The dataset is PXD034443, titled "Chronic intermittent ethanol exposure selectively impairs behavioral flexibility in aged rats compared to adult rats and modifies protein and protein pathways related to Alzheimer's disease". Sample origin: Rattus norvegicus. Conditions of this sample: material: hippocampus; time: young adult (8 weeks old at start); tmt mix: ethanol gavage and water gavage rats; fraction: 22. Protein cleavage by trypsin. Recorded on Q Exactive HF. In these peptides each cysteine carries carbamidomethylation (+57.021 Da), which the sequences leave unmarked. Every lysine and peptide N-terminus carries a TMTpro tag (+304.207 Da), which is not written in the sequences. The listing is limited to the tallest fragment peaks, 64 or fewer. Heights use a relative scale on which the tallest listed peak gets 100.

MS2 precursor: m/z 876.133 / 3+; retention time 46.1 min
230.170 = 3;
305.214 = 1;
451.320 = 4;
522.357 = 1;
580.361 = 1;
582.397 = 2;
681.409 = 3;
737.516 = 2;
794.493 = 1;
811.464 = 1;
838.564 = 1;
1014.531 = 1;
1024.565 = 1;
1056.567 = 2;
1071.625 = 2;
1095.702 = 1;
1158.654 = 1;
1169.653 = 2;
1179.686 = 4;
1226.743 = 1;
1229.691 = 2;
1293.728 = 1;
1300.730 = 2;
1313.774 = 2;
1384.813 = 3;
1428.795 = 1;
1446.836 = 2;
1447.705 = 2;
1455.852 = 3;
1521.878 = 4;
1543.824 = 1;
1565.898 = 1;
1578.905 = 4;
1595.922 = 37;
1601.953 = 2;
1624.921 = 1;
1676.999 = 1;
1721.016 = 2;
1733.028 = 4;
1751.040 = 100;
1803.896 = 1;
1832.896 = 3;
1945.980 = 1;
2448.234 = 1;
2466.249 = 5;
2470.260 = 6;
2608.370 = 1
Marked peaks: 451.320 y1 | 580.361 y2 | 681.409 y3 | 794.493 y4 | 1447.705 y10 | 737.516 b1 | 838.564 b2 | 1179.686 b5 | 1293.728 b7 | 1543.824 b9 | 1832.896 b11 | 1945.980 b12 | 305.214 intact tag
Top hit: KTPEDGGYSCEITEK, very likely
Mods: only the fixed ones; Chemical formula: C95[13C]21H187N21[15N]6O38S; Bond coverage: 9 of 14; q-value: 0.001; From protein: Microtubule-associated protein 1B (Map1b, P15205); Position in protein: 1924-1938; Neutral mass: 2625.377 Da; Residues the ladder does not order: P3-D5, Y8-S9, C10-E11